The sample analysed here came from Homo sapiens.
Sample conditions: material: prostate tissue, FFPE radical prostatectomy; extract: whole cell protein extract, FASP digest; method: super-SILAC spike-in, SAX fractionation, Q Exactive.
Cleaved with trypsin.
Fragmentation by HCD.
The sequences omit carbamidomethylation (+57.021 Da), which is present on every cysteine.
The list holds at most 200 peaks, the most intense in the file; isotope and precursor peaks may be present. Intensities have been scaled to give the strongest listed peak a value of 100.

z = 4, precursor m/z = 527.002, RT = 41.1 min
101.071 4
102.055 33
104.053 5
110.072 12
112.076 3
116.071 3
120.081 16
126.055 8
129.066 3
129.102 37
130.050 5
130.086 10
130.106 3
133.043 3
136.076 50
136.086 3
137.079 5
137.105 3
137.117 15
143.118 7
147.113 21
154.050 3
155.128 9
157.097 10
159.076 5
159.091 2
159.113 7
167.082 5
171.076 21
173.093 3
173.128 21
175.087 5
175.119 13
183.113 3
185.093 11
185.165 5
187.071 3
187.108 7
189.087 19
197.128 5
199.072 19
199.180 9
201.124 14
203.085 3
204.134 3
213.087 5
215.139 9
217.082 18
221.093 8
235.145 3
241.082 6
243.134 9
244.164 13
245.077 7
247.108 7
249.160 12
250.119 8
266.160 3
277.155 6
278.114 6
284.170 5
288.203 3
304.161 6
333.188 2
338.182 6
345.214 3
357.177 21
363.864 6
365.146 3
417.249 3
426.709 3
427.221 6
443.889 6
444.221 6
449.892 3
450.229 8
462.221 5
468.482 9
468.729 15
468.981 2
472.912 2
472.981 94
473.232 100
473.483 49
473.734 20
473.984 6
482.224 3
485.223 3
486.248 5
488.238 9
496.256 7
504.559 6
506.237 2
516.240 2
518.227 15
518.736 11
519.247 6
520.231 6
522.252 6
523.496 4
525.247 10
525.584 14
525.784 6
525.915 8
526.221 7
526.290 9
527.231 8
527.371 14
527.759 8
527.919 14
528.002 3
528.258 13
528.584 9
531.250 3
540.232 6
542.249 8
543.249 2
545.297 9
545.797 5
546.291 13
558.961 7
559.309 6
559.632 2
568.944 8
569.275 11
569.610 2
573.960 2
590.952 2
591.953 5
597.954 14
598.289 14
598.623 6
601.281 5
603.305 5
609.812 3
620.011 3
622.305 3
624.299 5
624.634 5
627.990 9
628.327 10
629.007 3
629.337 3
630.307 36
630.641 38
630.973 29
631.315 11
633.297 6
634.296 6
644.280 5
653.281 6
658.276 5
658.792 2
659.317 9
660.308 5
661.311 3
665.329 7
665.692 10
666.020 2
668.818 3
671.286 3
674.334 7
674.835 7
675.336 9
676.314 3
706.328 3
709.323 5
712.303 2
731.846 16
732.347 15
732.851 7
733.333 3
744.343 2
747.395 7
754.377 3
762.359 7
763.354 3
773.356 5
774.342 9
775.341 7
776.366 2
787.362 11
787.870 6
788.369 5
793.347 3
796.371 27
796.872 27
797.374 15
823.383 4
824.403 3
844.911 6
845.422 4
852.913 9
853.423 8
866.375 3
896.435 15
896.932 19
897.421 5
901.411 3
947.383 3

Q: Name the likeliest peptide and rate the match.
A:
1) ESPSLEDEETKKEEETPK, probability 99%

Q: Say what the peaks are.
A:
102.06 → a1
129.10 → y1-H2O
130.09 → y1-NH3
130.11 → y1-H2O isotope
147.11 → y1
189.09 → a2
199.07 → b2-H2O
217.08 → b2
244.16 → y2
345.21 → y3
363.86 → y9+++
427.22 → int. PSLE
449.89 → y11+++
472.98 → y16++++
473.23 → y16++++ isotope
473.48 → y16++++ 2nd isotope
473.73 → y16++++ 3rd isotope
488.24 → y12+++
531.25 → y13+++
542.25 → int. PSLED
543.25 → int. PSLED isotope
545.30 → y9++
545.80 → y9++ isotope
568.94 → y14+++
569.28 → y14+++ isotope
569.61 → y14+++ 2nd isotope
597.95 → y15+++
598.29 → y15+++ isotope
598.62 → y15+++ 2nd isotope
603.31 → y5
609.81 → y10++
630.31 → y16+++
630.64 → y16+++ isotope
630.97 → y16+++ 2nd isotope
659.32 → y17+++
665.33 → y11-H2O++
671.29 → int. PSLEDE
674.33 → y11++
674.84 → y11++ isotope
675.34 → y11++ 2nd isotope
731.85 → y12++
732.35 → y12++ isotope
732.85 → y12++ 2nd isotope
787.36 → y13-H2O++
787.87 → y13-H2O++ isotope
788.37 → y13-H2O++ 2nd isotope
796.37 → y13++
796.87 → y13++ isotope
797.37 → y13++ 2nd isotope
852.91 → y14++
896.44 → y15++
896.93 → y15++ isotope